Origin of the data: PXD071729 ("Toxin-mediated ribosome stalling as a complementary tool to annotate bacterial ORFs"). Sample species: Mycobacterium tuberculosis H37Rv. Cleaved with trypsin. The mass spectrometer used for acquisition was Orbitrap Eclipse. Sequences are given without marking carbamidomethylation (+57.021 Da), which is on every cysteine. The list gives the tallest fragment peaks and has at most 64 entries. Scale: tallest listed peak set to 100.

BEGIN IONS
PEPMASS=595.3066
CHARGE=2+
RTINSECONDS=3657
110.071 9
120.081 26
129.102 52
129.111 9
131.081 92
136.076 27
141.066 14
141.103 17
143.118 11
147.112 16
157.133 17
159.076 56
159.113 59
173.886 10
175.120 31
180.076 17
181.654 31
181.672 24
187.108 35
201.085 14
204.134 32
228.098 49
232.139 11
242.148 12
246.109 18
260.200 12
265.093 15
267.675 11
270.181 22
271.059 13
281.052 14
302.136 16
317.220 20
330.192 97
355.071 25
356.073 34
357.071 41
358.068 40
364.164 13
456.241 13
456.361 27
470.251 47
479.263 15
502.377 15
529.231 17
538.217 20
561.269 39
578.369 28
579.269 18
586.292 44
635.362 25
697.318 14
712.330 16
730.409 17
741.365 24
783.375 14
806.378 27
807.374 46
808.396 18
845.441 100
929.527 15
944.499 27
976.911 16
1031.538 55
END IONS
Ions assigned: 204.134 [y(2)], 317.220 [y(3)], 730.409 [y(7)], 845.441 [y(8)], 944.499 [y(9)], 1031.538 [y(10)], 159.076 [b(2)], 246.109 [b(3)], 187.108 [y(2)-17], 141.066 [b(2)-18], 228.098 [b(3)-18], 131.081 [a(2)], 586.292 [precursor-18(2+)], 302.136 [internal SVD]
Possible sequences:
  SASVDDANLLKG 99%
Molecular formula: C49H84N14O20
Monoisotopic mass: 1188.5986 Da
Matched intensity: 33%
Protein: NADH-quinone oxidoreductase subunit K (nuoK, P9WIX3)
Residues whose order the peaks leave open: S1-A2, D6-L9, K11-G12